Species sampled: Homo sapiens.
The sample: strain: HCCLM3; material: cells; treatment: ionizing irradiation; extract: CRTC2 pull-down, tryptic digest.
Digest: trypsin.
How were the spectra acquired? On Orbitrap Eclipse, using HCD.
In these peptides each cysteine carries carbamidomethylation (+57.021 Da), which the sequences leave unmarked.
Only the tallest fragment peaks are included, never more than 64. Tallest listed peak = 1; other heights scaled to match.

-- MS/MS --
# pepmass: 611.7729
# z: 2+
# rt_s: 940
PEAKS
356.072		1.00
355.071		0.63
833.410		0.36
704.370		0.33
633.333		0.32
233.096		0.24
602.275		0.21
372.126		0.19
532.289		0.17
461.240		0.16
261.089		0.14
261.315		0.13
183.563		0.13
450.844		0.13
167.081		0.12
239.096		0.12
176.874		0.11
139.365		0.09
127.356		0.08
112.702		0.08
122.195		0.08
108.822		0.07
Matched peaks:
233.096: a2
261.089: b2
372.126: b3-H2O
461.240: y4
532.289: y5
633.333: y6
704.370: y7
833.410: y8
Plausible peptides: {"EMEEATASAQR": 0.99}
Modified residues: none
Calculated mass: 1221.5296 Da
Precursor error: +1.4 ppm
Matched intensity: 39%
Bonds covered: 6 of 10
Taxon: Homo sapiens
Measured neutral mass: 1221.531 Da
Order not fixed by the main ion series: E1-M2, S8-R11